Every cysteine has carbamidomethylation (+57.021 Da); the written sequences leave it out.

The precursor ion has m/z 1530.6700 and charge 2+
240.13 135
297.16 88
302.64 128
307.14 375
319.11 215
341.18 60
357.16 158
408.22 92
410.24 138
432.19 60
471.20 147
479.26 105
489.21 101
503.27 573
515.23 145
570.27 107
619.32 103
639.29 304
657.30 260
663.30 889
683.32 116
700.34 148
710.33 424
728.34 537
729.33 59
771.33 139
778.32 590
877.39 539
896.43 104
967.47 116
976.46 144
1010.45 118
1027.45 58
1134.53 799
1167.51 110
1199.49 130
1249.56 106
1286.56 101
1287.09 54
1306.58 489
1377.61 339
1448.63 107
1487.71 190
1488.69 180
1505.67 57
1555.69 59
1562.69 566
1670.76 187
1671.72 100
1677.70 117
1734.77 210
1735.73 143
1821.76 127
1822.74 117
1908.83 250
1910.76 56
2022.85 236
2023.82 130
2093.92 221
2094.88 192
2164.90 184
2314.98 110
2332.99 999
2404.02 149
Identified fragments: 307.14 -> y2 +CK; 503.27 -> y4 +PV; 663.30 -> y5 +C; 778.32 -> y6 +D; 877.39 -> y7 +V; 976.46 -> y8 +V; 1134.53 -> y10 +GT; 1249.56 -> y11 +D; 1306.58 -> y12 +G; 1377.61 -> y13 +A; 1448.63 -> y14 +A; 1505.67 -> y15 +G; 1562.69 -> y16 +G; 1677.70 -> y17 +D; 1734.77 -> y18 +G; 1821.76 -> y19 +S; 1908.83 -> y20 +S; 2022.85 -> y21 +N; 2164.90 -> y23 +AA; 2332.99 -> y25 +PA; 2404.02 -> y26 +A; 1286.56 -> y28(2+) +PA; 319.11 -> b3 +SAC; 432.19 -> b4 +L; 489.21 -> b5 +G; 657.30 -> b7 +PA; 728.34 -> b8 +A; 896.43 -> b10 +PA; 967.47 -> b11 +A; 1555.69 -> b18; 2314.98 -> y25-18; 471.20 -> b5-18; 639.29 -> b7-18; 710.33 -> b8-18; 700.34 -> a8; 240.13 -> int. PAA; 297.16 -> int. GPAA; 357.16 -> int. CPV; 408.22 -> int. PAAPA; 479.26 -> int. PAAPAA
Peptide candidates:
1. SACLGPAAPAAANSSGDGGAAGDGTVVDCPVCK [confident]
Modified residues: only the fixed ones | Calculated mass: 3059.3383 Da | Measured neutral mass: 3059.325 Da

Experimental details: The biological material was derived from Homo sapiens. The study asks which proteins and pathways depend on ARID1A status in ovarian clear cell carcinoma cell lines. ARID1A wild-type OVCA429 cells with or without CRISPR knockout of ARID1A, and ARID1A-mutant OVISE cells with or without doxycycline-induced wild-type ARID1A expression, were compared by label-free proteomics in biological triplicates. Sample details: strain: OVISE; material: cultured cells; genotype: ARID1A mutant with tet-inducible wild-type ARID1A; treatment: vehicle (DMSO); time: 96 h; medium: RPMI 1640 with 10% fetal calf serum. MS2 fragmentation method: HCD.